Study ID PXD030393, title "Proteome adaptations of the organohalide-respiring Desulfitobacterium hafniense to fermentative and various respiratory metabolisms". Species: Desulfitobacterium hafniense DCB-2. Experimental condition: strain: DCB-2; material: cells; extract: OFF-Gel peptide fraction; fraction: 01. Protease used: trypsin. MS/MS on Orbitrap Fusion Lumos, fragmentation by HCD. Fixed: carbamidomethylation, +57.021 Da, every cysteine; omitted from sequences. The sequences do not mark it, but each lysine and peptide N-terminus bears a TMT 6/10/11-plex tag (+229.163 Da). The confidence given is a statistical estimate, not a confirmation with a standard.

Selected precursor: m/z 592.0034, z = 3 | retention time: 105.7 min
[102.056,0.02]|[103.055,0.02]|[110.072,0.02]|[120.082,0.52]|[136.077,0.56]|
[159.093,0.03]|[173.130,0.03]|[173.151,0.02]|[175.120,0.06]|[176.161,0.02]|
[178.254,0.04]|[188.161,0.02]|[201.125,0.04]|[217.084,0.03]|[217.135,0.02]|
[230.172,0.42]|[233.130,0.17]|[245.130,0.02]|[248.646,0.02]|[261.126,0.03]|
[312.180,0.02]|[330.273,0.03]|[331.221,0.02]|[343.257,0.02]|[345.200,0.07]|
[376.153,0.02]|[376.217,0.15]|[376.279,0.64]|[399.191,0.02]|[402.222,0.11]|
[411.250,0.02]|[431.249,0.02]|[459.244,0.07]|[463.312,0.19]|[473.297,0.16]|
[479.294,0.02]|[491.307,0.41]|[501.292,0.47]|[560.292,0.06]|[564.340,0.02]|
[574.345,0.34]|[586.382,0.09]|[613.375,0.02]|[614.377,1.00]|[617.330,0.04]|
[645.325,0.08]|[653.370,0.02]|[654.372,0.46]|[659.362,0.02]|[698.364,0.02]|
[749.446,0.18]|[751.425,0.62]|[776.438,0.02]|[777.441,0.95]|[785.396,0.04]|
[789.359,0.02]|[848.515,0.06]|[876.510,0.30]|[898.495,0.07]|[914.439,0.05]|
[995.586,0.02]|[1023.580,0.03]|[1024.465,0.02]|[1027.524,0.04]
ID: DGVLYVFPYDK
Match confidence: 99%
Modifications: only the fixed ones | Formula: C80[13C]8H130N14[15N]2O22 | Calculated mass: 1772.9755 Da | Error: +7.3 ppm | Bonds covered: 10 of 10 | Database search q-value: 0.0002 | From protein: Membrane protein NfeD2 N-terminal transmembrane domain-containing protein (Dhaf_3316, B8G2I4) | Position in protein: 165-175 | Measured neutral mass: 1772.988 Da | Residues the ladder does not order: none
Peaks accounted for: immonium F (120.082), immonium Y (136.077), internal FP-CO (217.135), intact tag (230.172), internal PY-CO (233.130), internal FP (245.130), internal PY (261.126), b1 (345.200), internal PYD (376.153), y4^2 (376.217), y1 (376.279), b2 (402.222), a3 (473.297), y2 (491.307), b3 (501.292), a4 (586.382), b4 (614.377), y3 (654.372), a5 (749.446), y4 (751.425), b5 (777.441), a6 (848.515), b6 (876.510), y5 (898.495), a7 (995.586), b7 (1023.580)